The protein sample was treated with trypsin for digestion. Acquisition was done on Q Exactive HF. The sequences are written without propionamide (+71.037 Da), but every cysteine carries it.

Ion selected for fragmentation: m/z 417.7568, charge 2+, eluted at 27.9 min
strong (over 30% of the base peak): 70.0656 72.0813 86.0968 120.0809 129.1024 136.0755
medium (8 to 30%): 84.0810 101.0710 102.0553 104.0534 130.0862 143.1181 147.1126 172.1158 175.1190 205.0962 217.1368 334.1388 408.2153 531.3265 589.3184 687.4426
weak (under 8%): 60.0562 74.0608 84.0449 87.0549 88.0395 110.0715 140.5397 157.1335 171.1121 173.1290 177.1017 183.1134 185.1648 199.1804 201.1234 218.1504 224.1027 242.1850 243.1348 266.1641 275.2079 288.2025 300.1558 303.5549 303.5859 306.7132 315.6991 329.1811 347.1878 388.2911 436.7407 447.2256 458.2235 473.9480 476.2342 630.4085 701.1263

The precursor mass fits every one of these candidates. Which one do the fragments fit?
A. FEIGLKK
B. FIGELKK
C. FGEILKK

Answer: C
Ion types: b and y; matched: 5 for A, 5 for B and 8 for C.

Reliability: confident
Annotation: 147.1126: y1; 275.2079: y2; 388.2911: y3; 630.4085: y5; 687.4426: y6; 205.0962: b2; 334.1388: b3; 447.2256: b4; 129.1024: y1-H2O; 130.0862: y1-NH3; 306.7132: y5-H2O++; 177.1017: a2; 300.1558: internal-GEI; 84.0449: imm E-H2O; 84.0810: imm K-NH3; 86.0968: imm L/I; 102.0553: imm E; 120.0809: imm F